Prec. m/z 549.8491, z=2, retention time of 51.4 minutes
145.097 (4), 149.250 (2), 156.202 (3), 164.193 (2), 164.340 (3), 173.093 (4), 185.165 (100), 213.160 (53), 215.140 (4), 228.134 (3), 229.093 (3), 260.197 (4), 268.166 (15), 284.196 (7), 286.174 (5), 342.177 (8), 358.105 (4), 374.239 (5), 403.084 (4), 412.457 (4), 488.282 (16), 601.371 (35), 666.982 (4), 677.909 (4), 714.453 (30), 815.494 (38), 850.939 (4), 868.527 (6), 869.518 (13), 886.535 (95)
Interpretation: VLATLLNNLK
Confidence in the match: near certain
Modified residues: none; Formula: C50H91N13O14; Theoretical neutral mass: 1097.6808 Da; Error: +2.5 ppm; Matched intensity: 93%; Species: Homo sapiens; Precursor neutral mass: 1097.684 Da; Residues the ladder does not order: V1-L2, L9-K10
What each peak is:
- 260.197: y2
- 374.239: y3
- 488.282: y4
- 601.371: y5
- 714.453: y6
- 815.494: y7
- 886.535: y8
- 213.160: b2
- 284.196: b3
- 868.527: y8-H2O
- 869.518: y8-NH3
- 185.165: a2
- 145.097: internal AT-CO
- 173.093: internal AT
- 215.140: internal TL
- 228.134: internal LN
- 229.093: internal NN
- 268.166: internal LAT-H2O
- 286.174: internal LAT
- 342.177: internal LNN

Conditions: The sample comes from Homo sapiens. Fragmented by HCD.